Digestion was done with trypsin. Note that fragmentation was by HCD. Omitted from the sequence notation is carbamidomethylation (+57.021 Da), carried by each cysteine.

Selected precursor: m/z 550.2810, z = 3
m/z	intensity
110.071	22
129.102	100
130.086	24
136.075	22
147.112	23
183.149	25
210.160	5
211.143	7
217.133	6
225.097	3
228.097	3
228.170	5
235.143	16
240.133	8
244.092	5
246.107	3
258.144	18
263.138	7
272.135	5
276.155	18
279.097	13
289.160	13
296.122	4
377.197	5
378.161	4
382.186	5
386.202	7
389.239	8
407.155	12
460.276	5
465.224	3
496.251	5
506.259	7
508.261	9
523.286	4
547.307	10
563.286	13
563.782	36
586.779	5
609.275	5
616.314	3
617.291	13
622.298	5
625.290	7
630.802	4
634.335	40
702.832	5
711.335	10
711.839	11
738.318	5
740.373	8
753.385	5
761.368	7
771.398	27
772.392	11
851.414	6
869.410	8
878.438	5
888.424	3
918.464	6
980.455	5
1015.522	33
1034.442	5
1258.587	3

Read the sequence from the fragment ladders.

Precursor m/z 550.2810 at 3+ works out to 1647.821 Da neutral mass.

Here is the y series, read from the C-terminus and starting from water plus a proton (19.018):
y1 147.112: +128.094 = K
y2 276.155: +129.043 = E
y3 389.239: +113.084 = L/I
y4 460.276: +71.037 = A
y5 547.307: +87.031 = S
y6 634.335: +87.028 = S
y7 771.398: +137.063 = H
y8 918.464: +147.066 = F
y9 1015.522: +97.058 = P
MH+ minus the last y ion: 633.31 = an open gap

The b ladder begins at 1.007 (a proton) and is read from the N-terminus:
b2 228.170: +227.163 = a gap, perhaps K + V
b4 506.259: +278.089 = a gap, perhaps D + Y, or F + M, or M + M(+15.99)
b(n) 878.438: +372.179 = an open gap

b 506.259 plus y 1015.522 differs from the neutral mass plus two protons by 128.05 = Q

Combined: <227.163><278.089>QPFHSSALEK. These steps give only the mass of each gap. L = Leu or Ile.

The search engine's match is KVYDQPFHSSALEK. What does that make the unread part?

KV weighs 227.163, for the gap of 227.163.
YD weighs 278.090, for the gap of 278.089.
The whole peptide comes to 1647.826 Da, against 1647.821 measured.

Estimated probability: 0.99
Fragment ions: imm(H) (110.07), y1-H2O (129.10), y1-NH3 (130.09), imm(Y) (136.08), y1 (147.11), b2-H2O (210.16), b2-NH3 (211.14), int(HS) (225.10), int(SSA-H2O) (228.10), b2 (228.17), int(VY-CO) (235.14), int(DQ) (244.09), int(SSA) (246.11), y2-H2O (258.14), int(VY) (263.14), y2 (276.16), int(YD) (279.10), y7-H2O²⁺ (377.20), int(PFH) (382.19), y7²⁺ (386.20), y3 (389.24), int(YDQ) (407.16), y4 (460.28), b4 (506.26), y5 (547.31), y10-H2O²⁺ (563.29), y10-NH3²⁺ (563.78), b5-H2O (616.31), b5-NH3 (617.29), b11²⁺ (630.80), y6 (634.34), y12²⁺ (711.34), y12²⁺ M+1 (711.84), y7-H2O (753.39), y7 (771.40), b7 (878.44), y8 (918.46), y9 (1015.52)